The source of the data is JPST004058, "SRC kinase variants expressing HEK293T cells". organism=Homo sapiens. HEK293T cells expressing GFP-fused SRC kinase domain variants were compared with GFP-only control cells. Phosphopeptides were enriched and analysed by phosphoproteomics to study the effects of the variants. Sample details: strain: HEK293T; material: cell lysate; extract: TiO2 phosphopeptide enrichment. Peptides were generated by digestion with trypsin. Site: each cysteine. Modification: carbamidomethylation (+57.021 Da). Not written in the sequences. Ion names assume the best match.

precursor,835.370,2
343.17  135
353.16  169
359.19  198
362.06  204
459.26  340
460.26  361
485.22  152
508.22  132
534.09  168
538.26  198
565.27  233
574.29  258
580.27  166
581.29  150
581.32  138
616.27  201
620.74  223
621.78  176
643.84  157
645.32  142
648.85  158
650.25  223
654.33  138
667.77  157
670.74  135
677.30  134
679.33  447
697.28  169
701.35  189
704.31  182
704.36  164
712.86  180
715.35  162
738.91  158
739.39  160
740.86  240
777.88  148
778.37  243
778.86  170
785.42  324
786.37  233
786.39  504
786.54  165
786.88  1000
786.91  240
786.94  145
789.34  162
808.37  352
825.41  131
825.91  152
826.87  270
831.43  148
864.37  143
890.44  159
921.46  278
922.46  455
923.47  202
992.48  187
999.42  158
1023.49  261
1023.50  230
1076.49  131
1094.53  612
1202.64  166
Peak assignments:
ion	m/z
parent-H3PO4^2+	786.39
y6	679.33
y7	808.37
y8	921.46
parent-NH3^2+	826.87
y5-H2O	574.29
y3-H2O	359.19
y9	992.48
b6-H3PO4	580.27
y11	1202.64
Best candidate: GNDT(+79.97)PLALESTNTEK (0.90)
Elemental formula: C65H109N18O31P
Calculated monoisotopic mass: 1668.7244 Da
Share of listed intensity explained: 20%
Bonds covered: 5 of 14
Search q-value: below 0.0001
Species: Homo sapiens
Stretches of unproven order: G1-T4, P5-L6, S10-K15